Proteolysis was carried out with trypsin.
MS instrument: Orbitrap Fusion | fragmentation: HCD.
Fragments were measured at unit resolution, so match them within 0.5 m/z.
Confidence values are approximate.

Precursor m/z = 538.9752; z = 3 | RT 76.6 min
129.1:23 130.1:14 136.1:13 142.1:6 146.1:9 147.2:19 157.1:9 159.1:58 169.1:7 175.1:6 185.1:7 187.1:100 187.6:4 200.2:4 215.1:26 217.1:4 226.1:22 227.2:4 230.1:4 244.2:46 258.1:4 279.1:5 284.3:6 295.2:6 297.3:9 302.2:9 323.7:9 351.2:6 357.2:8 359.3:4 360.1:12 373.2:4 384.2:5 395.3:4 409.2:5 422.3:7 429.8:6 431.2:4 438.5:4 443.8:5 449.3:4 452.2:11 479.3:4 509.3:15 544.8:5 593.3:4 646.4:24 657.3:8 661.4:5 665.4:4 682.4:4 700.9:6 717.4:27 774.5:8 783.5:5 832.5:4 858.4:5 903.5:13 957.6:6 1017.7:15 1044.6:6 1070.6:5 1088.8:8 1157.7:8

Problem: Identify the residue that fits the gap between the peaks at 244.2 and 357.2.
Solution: They sit 113.0 apart, and that matches leucine or isoleucine (L/I) (residue mass 113.1).

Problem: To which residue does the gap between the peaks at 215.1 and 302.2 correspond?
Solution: A difference of 87.1 is observed; it matches serine (S), residue mass 87.0.

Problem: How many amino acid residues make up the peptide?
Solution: The peptide has 15 residues.

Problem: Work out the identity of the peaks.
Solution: y1 +K 147.2, y2 +P 244.2, y3 +I 357.2, y6 +ILV 682.4, y9 +PTH 1017.7, y10 +A 1088.8, y10++ 544.8, y12++ +PQ 657.3, y13++ +S 700.9, b2 +DV 215.1, b3 +S 302.2, y1-H2O 129.1, y2-H2O 226.1, a2 187.1, b5-H2O or y9++ 509.3

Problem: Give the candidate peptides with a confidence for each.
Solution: DVSPQAPTHILVIPK
Posterior probability: 0.99

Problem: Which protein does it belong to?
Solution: HIT domain-containing protein (AB1Y20_005452, A0AB34J4A8), residues 92 to 106.

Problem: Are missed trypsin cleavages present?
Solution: None.

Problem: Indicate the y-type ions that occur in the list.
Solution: y1, y2, y3, y6, y9, y10, y12 and y13.

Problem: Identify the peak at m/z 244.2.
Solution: Peak m/z 244.2 -> y2: the last 2 residues (PK), charge 1+.